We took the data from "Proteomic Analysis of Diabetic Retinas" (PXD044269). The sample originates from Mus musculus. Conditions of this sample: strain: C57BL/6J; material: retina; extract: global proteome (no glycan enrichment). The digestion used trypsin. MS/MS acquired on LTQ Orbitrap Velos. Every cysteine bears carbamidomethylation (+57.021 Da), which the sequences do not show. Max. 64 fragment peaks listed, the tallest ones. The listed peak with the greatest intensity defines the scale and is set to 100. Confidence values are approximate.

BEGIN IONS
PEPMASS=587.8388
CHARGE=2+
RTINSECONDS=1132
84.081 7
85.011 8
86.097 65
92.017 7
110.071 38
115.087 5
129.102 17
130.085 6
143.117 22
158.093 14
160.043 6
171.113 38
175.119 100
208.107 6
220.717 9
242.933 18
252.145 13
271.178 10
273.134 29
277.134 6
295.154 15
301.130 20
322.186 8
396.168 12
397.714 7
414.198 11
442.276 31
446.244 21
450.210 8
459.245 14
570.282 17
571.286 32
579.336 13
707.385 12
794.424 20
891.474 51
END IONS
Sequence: AVIPSGAHPVAR, 99%
Modified residues: none
Calculated monoisotopic mass: 1173.6618 Da
Precursor error: +1.0 ppm
Share of listed intensity explained: 61%
Backbone bonds with an ion: 7 of 11
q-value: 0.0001
Organism: Mus musculus
Peak assignments: y1 = 175.119, y4 = 442.276, y5 = 579.336, y7 = 707.385, y8 = 794.424, y8++ = 397.714, y9 = 891.474, y9++ = 446.244, b2 = 171.113, y1-NH3 = 158.093, a2 = 143.117, int. PSGAH = 450.210, imm(L/I) = 86.097, imm(H) = 110.071